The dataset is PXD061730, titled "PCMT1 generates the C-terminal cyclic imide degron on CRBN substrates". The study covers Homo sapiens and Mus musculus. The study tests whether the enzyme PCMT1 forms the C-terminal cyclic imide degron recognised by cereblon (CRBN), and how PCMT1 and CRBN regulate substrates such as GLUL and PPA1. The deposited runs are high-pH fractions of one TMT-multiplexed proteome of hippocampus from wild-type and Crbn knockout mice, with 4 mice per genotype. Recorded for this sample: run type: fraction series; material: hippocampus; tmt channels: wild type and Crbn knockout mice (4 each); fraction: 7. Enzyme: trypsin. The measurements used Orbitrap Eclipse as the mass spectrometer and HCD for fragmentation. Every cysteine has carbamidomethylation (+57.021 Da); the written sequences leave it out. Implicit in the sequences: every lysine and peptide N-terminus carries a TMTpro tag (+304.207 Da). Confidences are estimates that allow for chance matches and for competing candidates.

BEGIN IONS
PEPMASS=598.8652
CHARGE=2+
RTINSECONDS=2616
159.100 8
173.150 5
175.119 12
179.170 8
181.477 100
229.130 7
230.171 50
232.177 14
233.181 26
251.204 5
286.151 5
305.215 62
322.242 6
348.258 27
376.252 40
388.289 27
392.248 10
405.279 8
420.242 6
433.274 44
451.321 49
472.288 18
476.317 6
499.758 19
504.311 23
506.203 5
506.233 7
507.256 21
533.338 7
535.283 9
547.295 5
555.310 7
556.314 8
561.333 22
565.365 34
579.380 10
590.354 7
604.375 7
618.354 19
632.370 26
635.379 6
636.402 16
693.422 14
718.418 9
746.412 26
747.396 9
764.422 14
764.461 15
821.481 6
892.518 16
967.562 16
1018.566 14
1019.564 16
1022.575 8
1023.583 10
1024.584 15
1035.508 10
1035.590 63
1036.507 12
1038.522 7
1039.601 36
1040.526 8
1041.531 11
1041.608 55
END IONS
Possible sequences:
1. AGAGNAK, 0.60
2. AGAGANK, 0.25
3. AGGAGAGK, 0.10
Observed mass: 1195.716 Da
Marked peaks for the first candidate: 305.215 intact tag, 348.258 a1, 376.252 b1, 405.279 a2, 433.274 b2, 451.321 y1, 476.317 a3, 504.311 b3, 533.338 a4, 561.333 b4, 590.354 precursor-NH3++, 636.402 y3, 693.422 y4, 718.418 a6, 746.412 b6, 764.461 y5, 821.481 y6